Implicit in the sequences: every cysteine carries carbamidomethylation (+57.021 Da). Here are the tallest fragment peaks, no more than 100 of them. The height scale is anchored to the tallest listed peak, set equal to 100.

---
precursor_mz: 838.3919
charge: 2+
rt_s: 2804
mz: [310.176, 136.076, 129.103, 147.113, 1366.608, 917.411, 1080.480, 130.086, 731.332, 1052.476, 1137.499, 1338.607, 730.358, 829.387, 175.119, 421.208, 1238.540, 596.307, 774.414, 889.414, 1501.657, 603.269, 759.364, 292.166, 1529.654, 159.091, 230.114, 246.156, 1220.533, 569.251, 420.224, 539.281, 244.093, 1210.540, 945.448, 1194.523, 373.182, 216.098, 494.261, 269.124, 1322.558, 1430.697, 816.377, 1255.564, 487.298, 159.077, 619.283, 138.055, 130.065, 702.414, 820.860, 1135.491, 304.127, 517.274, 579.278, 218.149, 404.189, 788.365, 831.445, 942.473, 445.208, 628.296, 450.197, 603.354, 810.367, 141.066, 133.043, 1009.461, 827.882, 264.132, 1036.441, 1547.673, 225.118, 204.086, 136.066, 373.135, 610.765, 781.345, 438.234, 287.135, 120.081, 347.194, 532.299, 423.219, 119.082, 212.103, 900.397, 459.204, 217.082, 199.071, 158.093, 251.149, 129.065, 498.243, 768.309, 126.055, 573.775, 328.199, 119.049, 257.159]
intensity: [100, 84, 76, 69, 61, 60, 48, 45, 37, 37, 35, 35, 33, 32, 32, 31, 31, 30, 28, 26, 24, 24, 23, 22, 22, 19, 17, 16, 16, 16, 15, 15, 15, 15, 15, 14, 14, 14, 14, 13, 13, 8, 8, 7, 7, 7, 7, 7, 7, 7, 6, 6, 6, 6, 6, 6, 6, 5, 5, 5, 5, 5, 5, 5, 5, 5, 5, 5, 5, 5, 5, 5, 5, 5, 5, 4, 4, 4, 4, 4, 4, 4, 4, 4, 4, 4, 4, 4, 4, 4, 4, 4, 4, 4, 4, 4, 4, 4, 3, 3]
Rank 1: TDRTEQWYGTQYK, probability 0.99
Mods: none | Chemical formula: C74H106N20O25 | Theoretical neutral mass: 1674.7638 Da | Backbone bonds with an ion: 10 of 12 | Organism: Mus musculus | Order not fixed by the main ion series: T1-D2, T4-E5
Fragment ions: y1-H2O at 129.103; y1-NH3 at 130.086; imm Y at 136.076; int. GT-H2O at 141.066; y1 at 147.113; int. GT at 159.077; imm W at 159.091; b2-H2O at 199.071; int. TQ-H2O at 212.103; b2 at 217.082; int. TQ at 230.114; int. GTQ-H2O at 269.124; int. GTQ at 287.135; y2-H2O at 292.166; y2 at 310.176; b3 at 373.182; y3-H2O at 420.224; y3-NH3 at 421.208; y3 at 438.234; b7-H2O++ at 450.197; b7++ at 459.204; y4 at 539.281; b9++ at 569.251; y5-NH3 at 579.278; y5 at 596.307; b5 at 603.269; b10-H2O++ at 610.765; y11++ at 730.358; b6 at 731.332; y6 at 759.364; p-H2O++ at 829.387; a7 at 889.414; b7-NH3 at 900.397; b7 at 917.411; y7 at 945.448; a8 at 1052.476; b8 at 1080.480; b9 at 1137.499; b10-H2O at 1220.533; b10 at 1238.540; a11 at 1338.607; b11 at 1366.608; b12 at 1529.654

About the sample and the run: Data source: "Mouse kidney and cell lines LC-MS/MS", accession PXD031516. The biological source of the sample is Mus musculus. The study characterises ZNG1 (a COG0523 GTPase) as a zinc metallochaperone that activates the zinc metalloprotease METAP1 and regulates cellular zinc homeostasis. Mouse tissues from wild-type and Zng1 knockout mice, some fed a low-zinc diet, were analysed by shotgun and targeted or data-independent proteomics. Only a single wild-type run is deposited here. enzyme=trypsin. Fragmentation technique: HCD.